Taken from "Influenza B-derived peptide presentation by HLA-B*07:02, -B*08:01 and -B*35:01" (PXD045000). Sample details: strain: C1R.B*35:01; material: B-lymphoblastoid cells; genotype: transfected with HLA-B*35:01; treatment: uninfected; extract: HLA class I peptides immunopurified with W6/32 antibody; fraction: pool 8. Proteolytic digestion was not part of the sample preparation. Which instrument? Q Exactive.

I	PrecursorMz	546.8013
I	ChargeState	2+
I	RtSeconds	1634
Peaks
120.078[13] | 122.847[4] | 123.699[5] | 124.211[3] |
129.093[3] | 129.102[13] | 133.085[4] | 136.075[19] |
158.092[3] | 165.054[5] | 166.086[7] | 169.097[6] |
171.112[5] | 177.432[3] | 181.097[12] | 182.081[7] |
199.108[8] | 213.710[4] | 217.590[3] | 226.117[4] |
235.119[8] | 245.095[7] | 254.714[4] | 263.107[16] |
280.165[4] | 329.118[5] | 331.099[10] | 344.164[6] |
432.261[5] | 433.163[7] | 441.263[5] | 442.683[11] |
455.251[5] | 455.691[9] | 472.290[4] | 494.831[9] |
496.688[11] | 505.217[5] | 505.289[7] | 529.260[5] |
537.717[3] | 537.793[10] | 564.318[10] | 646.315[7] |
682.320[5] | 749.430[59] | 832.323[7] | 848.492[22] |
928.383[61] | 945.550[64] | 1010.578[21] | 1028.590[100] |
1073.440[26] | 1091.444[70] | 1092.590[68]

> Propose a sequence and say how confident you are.
M(+15.99)PVGKREIF, 99%

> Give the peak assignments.
120.078 imm(F) | 166.086 y1 | 181.097 b2-64 | 245.095 b2 | 280.165 b3-64 | 344.164 b3 | 455.251 b8-18(2+) | 537.793 prec-18(2+) | 564.318 y4 | 749.430 y6 | 848.492 y7 | 945.550 y8 | 1092.590 prec